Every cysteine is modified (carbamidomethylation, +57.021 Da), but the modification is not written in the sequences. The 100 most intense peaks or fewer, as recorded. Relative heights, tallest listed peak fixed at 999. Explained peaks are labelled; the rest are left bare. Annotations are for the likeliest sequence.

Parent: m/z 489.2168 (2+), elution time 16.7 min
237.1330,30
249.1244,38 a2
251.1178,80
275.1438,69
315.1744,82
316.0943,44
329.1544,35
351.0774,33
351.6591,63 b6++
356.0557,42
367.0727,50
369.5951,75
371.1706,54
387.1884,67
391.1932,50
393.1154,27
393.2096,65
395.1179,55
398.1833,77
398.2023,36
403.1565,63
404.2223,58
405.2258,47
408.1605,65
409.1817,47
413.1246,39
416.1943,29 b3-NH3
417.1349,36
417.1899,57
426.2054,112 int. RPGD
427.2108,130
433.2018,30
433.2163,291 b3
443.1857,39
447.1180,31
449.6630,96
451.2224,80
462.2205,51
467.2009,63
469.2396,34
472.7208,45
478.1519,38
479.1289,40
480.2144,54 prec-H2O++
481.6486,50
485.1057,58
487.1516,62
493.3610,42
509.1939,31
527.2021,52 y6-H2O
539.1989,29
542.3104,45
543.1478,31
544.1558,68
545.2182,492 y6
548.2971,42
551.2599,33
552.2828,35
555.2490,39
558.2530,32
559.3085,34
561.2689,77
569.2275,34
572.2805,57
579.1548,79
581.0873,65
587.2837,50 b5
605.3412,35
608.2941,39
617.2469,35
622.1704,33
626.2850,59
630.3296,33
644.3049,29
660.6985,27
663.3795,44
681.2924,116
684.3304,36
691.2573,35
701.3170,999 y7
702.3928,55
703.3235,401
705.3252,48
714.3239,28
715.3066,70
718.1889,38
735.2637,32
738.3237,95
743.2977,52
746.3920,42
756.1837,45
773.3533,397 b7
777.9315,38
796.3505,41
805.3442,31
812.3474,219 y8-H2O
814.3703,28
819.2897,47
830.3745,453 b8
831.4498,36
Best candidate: FERPGDAGE [almost certain, 98%]
Modifications: none
Formula: C41H60N12O16
Cleavages seen: 6 of 8
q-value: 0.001
Source protein: 4-hydroxy-tetrahydrodipicolinate reductase (dapB, Q9A2L1)

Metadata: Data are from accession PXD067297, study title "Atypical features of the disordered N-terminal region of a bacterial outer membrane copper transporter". This one is from Caulobacter vibrioides NA1000. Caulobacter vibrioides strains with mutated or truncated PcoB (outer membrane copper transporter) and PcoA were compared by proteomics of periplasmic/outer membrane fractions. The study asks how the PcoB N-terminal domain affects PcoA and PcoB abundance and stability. Protein cleavage by trypsin. The data come from timsTOF Pro.